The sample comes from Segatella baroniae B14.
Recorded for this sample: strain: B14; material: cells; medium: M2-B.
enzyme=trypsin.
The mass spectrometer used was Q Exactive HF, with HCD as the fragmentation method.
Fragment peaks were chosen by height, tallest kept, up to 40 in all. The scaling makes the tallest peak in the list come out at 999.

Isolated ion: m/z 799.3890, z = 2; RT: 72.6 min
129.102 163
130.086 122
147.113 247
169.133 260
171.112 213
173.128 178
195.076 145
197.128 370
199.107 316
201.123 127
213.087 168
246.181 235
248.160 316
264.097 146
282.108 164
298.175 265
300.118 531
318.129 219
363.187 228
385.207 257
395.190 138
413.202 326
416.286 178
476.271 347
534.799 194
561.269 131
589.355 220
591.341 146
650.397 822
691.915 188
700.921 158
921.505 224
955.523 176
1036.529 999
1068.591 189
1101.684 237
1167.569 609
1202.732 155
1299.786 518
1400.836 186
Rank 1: ETSLMDGFQILDTK, almost certain, 99%
PTMs: none; Precursor mass error: -4.4 ppm; Matched intensity: 46%; Bonds covered: 9 of 13; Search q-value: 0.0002; From protein: Alpha-glucosidase (susB, D8DXY7); Protein positions: 74-87; Organism: Segatella baroniae
Matched peaks:
y1-H2O	129.102
y1-NH3	130.086
y1	147.113
internal-SL-CO	173.128
internal-SL	201.123
b2-H2O	213.087
y2	248.160
b3-H2O	300.118
b3	318.129
y3	363.187
b4-H2O	413.202
y4	476.271
y5	589.355
y8	921.505
y9	1036.529
y10	1167.569
Likely interfering peptide: VPTPTGSTTILIAVVK (2+), giving b2 197.128, y2 246.181, b3 298.175, y4 416.286, b11 1068.591, y11 1101.684, y12 1202.732, y13 1299.786, y14 1400.836